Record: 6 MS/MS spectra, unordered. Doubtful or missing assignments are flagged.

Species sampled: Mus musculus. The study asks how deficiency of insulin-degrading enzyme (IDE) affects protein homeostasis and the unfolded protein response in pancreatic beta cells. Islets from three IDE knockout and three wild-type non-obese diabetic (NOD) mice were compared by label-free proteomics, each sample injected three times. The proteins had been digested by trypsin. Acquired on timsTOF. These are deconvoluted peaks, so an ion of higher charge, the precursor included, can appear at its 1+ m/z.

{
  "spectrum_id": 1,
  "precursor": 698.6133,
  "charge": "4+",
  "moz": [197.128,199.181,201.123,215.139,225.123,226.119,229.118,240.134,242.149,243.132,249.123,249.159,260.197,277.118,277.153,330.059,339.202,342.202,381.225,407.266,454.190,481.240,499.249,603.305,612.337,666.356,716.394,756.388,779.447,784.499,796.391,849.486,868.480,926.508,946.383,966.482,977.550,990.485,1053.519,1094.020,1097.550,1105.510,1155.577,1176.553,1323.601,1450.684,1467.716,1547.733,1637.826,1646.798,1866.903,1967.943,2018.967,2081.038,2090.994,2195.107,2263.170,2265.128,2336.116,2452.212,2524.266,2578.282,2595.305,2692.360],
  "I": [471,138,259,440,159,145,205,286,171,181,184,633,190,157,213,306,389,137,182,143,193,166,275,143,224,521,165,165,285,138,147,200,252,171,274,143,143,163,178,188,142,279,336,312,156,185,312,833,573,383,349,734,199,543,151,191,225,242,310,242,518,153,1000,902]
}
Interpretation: not identified

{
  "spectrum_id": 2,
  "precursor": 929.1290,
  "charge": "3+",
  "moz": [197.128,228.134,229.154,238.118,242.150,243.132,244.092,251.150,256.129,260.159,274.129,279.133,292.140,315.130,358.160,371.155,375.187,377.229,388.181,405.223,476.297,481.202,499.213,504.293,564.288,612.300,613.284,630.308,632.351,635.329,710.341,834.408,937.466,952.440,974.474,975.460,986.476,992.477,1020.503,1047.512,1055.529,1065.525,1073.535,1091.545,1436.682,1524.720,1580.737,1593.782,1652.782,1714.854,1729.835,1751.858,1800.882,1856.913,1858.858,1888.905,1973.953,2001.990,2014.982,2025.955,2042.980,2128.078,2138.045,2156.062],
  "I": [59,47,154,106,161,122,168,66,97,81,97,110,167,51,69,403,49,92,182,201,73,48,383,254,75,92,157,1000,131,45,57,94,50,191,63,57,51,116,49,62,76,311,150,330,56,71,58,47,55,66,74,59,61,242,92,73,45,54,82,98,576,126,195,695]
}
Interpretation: no confident match

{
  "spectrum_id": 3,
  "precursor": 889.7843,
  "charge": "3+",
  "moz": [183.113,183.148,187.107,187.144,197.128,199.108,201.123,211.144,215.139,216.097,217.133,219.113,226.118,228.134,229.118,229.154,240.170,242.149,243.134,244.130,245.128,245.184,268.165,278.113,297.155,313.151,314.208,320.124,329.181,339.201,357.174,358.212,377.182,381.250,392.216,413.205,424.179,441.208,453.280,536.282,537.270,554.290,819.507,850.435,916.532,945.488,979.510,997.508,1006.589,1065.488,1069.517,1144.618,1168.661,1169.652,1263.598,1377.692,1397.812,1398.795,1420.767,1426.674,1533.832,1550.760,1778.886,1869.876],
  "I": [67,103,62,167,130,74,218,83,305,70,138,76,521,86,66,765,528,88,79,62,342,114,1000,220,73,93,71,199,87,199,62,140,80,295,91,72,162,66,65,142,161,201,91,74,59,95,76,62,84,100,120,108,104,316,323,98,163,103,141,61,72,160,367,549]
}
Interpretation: QSPQLPQAFYPVEHPVDVAFGDIL (strong)
Intensity explained: 11%; Protein: Peptidyl-glycine alpha-amidating monooxygenase (Pam, P97467); Residues whose order the peaks leave open: Q1-S2, P6-A8, Y10-D22
Assignments: 216.097 [b2], 245.184 [y2], 313.151 [b3], 424.179 [b4-NH3], 441.208 [b4], 536.282 [b5-H2O], 537.270 [b5-NH3], 554.290 [b5], 850.435 [b8], 979.510 [b9-H2O], 997.508 [b9]

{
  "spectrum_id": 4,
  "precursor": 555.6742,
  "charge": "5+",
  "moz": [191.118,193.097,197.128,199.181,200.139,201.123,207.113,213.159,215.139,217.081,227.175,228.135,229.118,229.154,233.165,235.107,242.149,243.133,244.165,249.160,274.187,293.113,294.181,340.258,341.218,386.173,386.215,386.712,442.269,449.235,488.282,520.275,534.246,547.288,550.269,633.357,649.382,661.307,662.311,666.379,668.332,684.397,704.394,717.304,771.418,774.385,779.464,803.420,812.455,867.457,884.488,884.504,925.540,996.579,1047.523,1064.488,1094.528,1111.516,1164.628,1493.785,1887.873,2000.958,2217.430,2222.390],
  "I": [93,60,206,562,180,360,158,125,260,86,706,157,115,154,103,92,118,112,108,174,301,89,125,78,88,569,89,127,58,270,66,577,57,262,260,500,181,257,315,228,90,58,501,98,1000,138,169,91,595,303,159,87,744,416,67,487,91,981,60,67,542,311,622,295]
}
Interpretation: RNDFQLIGIQDGYLSLLQDSGEVR plus a calcium ion in place of two protons (+37.947 Da), site not determined (weak)
Assignments: 274.187 [y2], 386.173 [b3], 547.288 [y5], 661.307 [b5], 662.311 [y6], 774.385 [b6], 1887.873 [y17], 2000.958 [y18]

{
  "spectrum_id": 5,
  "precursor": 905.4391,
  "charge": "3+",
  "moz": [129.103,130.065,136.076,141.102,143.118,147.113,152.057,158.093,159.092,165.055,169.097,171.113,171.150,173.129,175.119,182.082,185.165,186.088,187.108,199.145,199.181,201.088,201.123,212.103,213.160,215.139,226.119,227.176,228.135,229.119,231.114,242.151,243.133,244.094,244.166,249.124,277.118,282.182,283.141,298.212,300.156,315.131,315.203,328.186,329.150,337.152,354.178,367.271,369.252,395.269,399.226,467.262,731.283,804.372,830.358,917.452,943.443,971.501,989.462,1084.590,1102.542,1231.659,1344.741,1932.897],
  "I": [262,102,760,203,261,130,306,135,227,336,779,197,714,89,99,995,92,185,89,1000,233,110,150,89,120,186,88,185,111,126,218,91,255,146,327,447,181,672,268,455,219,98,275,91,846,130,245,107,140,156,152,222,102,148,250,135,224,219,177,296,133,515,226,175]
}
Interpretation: VVVAENFDDIVNEEDKDVLIEFY (strong)
Intensity explained: 35%; Protein: Protein disulfide-isomerase A3 (Pdia3, P27773); Residues whose order the peaks leave open: E5-D9, V11-E21
Assignments: 136.076 [imm Y], 171.150 [a2], 182.082 [y1], 199.145 [b2], 298.212 [b3], 300.156 [internal-VAE], 315.131 [internal-AEN], 328.186 [internal-DIV], 329.150 [y2], 369.252 [b4], 399.226 [internal-VVAE], 989.462 [b9], 1102.542 [b10]

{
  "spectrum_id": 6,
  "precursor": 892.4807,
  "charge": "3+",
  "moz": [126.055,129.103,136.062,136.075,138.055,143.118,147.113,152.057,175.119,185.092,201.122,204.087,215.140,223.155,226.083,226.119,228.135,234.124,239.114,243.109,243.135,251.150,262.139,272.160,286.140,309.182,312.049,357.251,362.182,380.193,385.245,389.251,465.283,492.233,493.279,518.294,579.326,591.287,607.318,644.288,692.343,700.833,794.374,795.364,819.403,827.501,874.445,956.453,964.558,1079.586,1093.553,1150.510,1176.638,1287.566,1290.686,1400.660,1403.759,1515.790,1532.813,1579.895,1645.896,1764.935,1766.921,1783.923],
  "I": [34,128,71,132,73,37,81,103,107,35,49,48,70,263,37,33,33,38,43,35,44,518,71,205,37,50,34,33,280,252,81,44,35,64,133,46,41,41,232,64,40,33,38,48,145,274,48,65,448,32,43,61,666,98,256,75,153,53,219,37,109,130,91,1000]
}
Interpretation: QAC(+57.02)ILMIKALELDPN(+0.98)LYRIGQSK (very weak)
Assignments: 129.103 [y1-H2O], 136.075 [imm Y], 147.113 [y1], 964.558 [y8], 1079.586 [y9], 1176.638 [y10], 1515.790 [y13-H2O]